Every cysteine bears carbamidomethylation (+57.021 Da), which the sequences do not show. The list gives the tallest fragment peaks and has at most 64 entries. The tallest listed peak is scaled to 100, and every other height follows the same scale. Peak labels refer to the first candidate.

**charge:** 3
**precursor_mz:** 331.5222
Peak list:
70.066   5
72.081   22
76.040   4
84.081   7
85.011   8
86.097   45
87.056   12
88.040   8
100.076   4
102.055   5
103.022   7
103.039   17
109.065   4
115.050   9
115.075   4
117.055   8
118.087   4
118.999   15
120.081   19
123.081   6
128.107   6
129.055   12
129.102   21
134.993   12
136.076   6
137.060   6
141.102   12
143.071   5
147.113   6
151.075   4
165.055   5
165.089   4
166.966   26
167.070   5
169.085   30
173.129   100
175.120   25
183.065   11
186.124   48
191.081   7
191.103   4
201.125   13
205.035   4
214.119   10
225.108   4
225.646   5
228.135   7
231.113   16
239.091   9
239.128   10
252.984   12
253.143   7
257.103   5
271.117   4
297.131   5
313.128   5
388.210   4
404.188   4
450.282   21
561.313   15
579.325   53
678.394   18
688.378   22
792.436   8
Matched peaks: 175.120 (y1); 450.282 (y3); 225.646 (y3²⁺); 579.325 (y4); 678.394 (y5); 792.436 (y6); 201.125 (b2); 561.313 (y4-H2O); 388.210 (y6-NH3²⁺); 173.129 (a2); 186.124 (internal NV-CO); 214.119 (internal NV); 228.135 (internal LN); 72.081 (Imm-V); 84.081 (Imm-K-NH3); 86.097 (Imm-L/I); 87.056 (Imm-N); 102.055 (Imm-E); 120.081 (Imm-F)
Rank 1: SLNVEFKR - 99%
Mods: none
Elemental formula: C44H73N13O13
Calculated monoisotopic mass: 991.5451 Da
Cleavages seen: 5 of 7
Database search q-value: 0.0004
Protein match: Increased sodium tolerance protein 2 (IST2, P38250)
Precursor neutral mass: 991.545 Da

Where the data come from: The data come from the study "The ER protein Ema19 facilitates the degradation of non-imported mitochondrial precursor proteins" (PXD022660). Species listed for the study: Chlamydomonas reinhardtii and Saccharomyces cerevisiae. Recorded for this sample: material: cell lysate; medium: full medium with 2% glucose; extract: GFP-Trap co-immunoprecipitation, on-bead tryptic digest. The protein sample was treated with trypsin for digestion. Data were collected on Q Exactive HF. Processing: isotope clusters collapsed and converted to charge 1; other peaks left as measured.